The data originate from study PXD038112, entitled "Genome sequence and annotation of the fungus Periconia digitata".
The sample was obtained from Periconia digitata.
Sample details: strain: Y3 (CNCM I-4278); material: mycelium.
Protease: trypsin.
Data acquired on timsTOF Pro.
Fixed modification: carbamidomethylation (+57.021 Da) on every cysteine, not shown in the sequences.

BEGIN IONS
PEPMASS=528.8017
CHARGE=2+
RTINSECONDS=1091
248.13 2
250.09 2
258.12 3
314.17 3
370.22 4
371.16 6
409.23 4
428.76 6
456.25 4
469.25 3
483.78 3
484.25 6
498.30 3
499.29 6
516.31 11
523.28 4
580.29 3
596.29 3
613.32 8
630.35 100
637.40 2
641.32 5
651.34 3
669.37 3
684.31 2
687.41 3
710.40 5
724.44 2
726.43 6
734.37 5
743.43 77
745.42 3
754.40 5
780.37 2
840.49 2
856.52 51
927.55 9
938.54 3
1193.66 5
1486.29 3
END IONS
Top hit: EALLNQQIK (confidence 99%)
Modified residues: none
Theoretical neutral mass: 1055.5975 Da
Precursor error: -8.2 ppm
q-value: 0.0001
Source protein: Phosphoketolase (PDIGIT_LOCUS8069, A0A9W4UGN9)
Residues whose order the peaks leave open: Q6-K9
Fragment matches: {"y4": 516.31, "y5": 630.35, "y6": 743.43, "y7": 856.52, "y7 2+": 428.76, "y8": 927.55, "b3": 314.17, "y4-H2O": 498.30, "y5-NH3": 613.32, "b5-H2O": 523.28, "b6-H2O": 651.34, "b7-NH3": 780.37, "internal NQQ": 371.16, "internal LNQQ": 484.25}